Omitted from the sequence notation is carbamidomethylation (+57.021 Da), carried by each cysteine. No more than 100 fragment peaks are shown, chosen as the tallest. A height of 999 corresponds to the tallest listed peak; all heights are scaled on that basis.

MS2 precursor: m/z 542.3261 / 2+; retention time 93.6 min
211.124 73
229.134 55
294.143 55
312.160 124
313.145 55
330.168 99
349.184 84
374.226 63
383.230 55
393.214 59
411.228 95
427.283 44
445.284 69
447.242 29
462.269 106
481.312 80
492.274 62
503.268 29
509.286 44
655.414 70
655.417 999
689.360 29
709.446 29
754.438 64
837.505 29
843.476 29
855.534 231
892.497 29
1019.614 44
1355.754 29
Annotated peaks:
445.284 y4
655.414 y6 +PL
855.534 y8 +TV
330.168 b3 +EVT
837.505 y8-H2O
312.160 b3-H2O
411.228 b4-H2O
Peptide: EVTVPLANLK [0.90]
Theoretical neutral mass: 1082.6336 Da | Precursor error: +3.8 ppm | Matched intensity: 25% | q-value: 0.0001 | Measured neutral mass: 1082.638 Da

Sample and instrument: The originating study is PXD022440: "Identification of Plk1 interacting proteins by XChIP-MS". In terms of species, the sample is from Xenopus laevis. The sample: material: chromatin immunoprecipitate from sperm nuclei replicated in egg extract; extract: formaldehyde cross-linked chromatin immunoprecipitation, in-gel tryptic digest. Enzyme used for proteolysis: trypsin. For these measurements the instrument was TripleTOF 4600.